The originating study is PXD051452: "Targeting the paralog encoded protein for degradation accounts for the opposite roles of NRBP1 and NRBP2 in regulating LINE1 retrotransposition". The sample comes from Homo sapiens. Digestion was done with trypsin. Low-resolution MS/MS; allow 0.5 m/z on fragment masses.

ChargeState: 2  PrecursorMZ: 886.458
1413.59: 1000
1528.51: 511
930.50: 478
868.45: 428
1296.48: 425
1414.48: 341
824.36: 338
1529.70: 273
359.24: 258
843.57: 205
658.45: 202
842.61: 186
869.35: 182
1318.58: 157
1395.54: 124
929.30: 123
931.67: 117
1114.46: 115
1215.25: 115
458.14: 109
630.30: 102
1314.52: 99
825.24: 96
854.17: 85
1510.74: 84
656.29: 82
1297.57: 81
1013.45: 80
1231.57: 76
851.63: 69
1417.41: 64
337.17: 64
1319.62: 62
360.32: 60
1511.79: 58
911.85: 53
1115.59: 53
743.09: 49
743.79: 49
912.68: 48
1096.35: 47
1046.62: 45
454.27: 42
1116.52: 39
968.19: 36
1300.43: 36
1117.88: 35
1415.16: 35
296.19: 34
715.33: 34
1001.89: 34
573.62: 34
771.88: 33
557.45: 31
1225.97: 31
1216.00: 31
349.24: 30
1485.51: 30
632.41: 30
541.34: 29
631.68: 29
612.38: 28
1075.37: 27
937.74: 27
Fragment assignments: [(1413.59, "b14"), (1528.51, "b15"), (930.50, "y9"), (1296.48, "b13-H2O"), (1414.48, "b14 13C"), (824.36, "b8-H2O"), (1529.70, "b15 13C"), (359.24, "y3"), (843.57, "y8"), (658.45, "y6"), (1318.58, "y13"), (1395.54, "b14-H2O"), (929.30, "b9"), (931.67, "y9 13C"), (1114.46, "b11"), (458.14, "y4"), (1314.52, "b13"), (825.24, "b8-H2O 13C"), (1510.74, "b15-H2O"), (656.29, "b6"), (1231.57, "y12"), (337.17, "b3-H2O"), (1319.62, "y13 13C"), (360.32, "y3 13C"), (1115.59, "b11 13C"), (743.09, "b7"), (1096.35, "b11-H2O"), (454.27, "b4"), (1300.43, "y13-H2O"), (715.33, "a7"), (557.45, "y5"), (541.34, "b5")]
Peptide matches:
- (+26.02)-LSQVSDSVSGQTVVDPK (prob. 0.90)
Calculated monoisotopic mass: 1770.9000 Da
Bond coverage: 11 of 16
Source protein: Pre-mRNA-processing factor 6 (PRPF6, O94906)
Measured neutral mass: 1770.901 Da
Order taken from the database: L1-V4, G10-Q11, P16-K17